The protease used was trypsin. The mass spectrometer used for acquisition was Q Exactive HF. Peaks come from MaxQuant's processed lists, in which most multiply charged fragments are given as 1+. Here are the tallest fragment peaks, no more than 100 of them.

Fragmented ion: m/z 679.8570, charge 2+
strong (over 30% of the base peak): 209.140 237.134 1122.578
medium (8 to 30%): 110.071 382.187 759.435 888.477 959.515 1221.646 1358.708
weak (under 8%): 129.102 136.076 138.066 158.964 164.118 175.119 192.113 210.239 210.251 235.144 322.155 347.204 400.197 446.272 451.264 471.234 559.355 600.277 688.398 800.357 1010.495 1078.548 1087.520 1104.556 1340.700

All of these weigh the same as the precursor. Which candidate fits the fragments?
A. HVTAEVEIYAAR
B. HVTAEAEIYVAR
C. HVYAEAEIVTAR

C = HVYAEAEIVTAR.

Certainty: near certain
Annotated peaks:
* 110.071 = H immonium
* 136.076 = Y immonium
* 175.119 = y1
* 209.140 = a2
* 237.134 = b2
* 347.204 = y3
* 382.187 = b3-H2O
* 400.197 = b3
* 446.272 = y4
* 471.234 = b4
* 559.355 = y5
* 600.277 = b5
* 688.398 = y6
* 759.435 = y7
* 800.357 = b7
* 888.477 = y8
* 959.515 = y9
* 1122.578 = y10
* 1221.646 = y11
* 1358.708 = precursor